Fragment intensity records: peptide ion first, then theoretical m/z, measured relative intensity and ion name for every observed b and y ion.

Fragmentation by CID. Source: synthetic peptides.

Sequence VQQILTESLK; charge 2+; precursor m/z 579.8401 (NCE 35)
228.134	23	b2
260.197	2	y2
289.163	1	y5^2
345.705	1	y6^2
347.229	9	y3
356.193	14	b3
402.247	1	y7^2
466.277	6	y8^2
469.277	12	b4
476.271	7	y4
530.306	13	y9^2
577.319	1	y5
582.361	1	b5
683.409	3	b6
690.403	33	y6
803.487	34	y7
812.451	4	b7
899.483	3	b8
931.546	100	y8
1012.567	14	b9
1059.604	1	y9

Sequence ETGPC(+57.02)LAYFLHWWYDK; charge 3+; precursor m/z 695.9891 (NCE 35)
213.105	1	y3^2
231.098	1	b2
262.140	1	y2
288.119	1	b3
306.145	1	y4^2
385.172	2	b4
399.184	1	y5^2
425.203	2	y3
467.714	7	y6^2
524.256	7	y7^2
545.202	1	b5
611.282	2	y4
645.303	1	b11^2
658.286	1	b6
679.322	31	y9^2
714.840	100	y10^2
729.324	1	b7
771.382	41	y11^2
797.362	3	y5
831.382	1	b13^2
851.398	12	y12^2
892.387	1	b8
899.924	24	y13^2
912.914	1	b14^2
928.435	60	y14^2
934.421	2	y6
970.427	1	b15^2
978.959	2	y15^2
1039.455	1	b9
1047.505	1	y7
1152.539	1	b10
1194.573	1	y8
1357.636	1	y9
1428.674	1	y10

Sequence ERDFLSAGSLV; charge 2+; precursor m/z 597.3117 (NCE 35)
231.170	16	y2
286.151	40	b2
318.202	4	y3
331.169	1	b5^2
375.224	12	y4
401.178	3	b3
410.203	2	b7^2
438.714	6	b8^2
446.261	21	y5
482.230	24	b9^2
533.293	39	y6
538.772	100	b10^2
548.246	8	b4
646.377	5	y7
661.330	50	b5
748.362	30	b6
793.445	2	y8
819.400	27	b7
876.421	11	b8
908.472	2	y9
963.453	48	b9
1064.573	1	y10
1076.537	12	b10